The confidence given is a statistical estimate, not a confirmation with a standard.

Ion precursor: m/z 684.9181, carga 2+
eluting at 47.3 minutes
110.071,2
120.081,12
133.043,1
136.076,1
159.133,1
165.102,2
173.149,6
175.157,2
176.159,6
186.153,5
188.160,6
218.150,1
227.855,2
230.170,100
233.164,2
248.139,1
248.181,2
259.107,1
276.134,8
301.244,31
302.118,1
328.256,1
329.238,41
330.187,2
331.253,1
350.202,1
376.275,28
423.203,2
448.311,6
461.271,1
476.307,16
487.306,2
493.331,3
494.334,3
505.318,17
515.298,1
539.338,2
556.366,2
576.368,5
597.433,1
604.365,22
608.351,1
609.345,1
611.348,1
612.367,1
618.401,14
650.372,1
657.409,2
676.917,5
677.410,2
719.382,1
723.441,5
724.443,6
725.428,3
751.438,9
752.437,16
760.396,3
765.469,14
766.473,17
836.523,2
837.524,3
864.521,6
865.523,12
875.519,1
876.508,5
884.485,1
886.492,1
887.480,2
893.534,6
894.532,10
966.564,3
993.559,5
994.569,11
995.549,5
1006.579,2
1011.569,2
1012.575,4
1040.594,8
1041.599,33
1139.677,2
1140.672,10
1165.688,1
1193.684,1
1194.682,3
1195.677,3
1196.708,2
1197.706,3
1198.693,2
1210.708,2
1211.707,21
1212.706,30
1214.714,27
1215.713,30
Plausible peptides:
- [TMT6plex]-VFQFLEK[TMT6plex] (confident)
Elemental formula: C61[13C]8H107N11[15N]2O15
Precursor mass error: -0.2 ppm
Share of listed intensity explained: 50%
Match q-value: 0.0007
Residues whose order the peaks leave open: none
Fragment ions: imm. F at 120.08 | intact tag at 230.17 | a1 at 301.24 | b1 at 329.24 | y1 at 376.28 | int(FQF) at 423.20 | a2 at 448.31 | b2 at 476.31 | y2-H2O at 487.31 | y2 at 505.32 | a3 at 576.37 | b3 at 604.37 | y3 at 618.40 | a4 at 723.44 | b4 at 751.44 | y4 at 765.47 | a5 at 836.52 | b5 at 864.52 | y5-H2O at 875.52 | y5-NH3 at 876.51 | y5 at 893.53 | b6 at 993.56 | y6 at 1040.59

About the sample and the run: Derived from Homo sapiens. Sample conditions: material: vitreous humor. Digestion protease: trypsin. Setup: Orbitrap Exploris 480, HCD.